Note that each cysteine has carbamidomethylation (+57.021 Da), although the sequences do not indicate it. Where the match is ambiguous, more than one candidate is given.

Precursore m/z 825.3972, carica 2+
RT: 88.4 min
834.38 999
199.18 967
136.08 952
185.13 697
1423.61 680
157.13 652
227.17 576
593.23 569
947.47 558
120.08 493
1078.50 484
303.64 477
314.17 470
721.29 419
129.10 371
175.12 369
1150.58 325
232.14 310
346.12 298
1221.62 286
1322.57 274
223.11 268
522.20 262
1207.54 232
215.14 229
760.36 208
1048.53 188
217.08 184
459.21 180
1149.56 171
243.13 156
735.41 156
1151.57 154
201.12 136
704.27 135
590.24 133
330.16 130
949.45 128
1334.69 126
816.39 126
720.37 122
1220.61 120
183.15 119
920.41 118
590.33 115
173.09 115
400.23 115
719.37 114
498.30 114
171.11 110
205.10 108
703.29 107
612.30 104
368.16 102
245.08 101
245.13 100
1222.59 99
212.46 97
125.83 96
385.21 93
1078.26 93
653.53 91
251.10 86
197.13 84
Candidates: unassigned
Observed mass: 1648.780 Da

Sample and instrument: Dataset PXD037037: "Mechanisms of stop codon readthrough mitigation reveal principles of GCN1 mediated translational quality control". Organisms in this study: Caenorhabditis elegans and Homo sapiens. Proteolysis: trypsin. Instrument used: Q Exactive HF. Fragmentation used: HCD.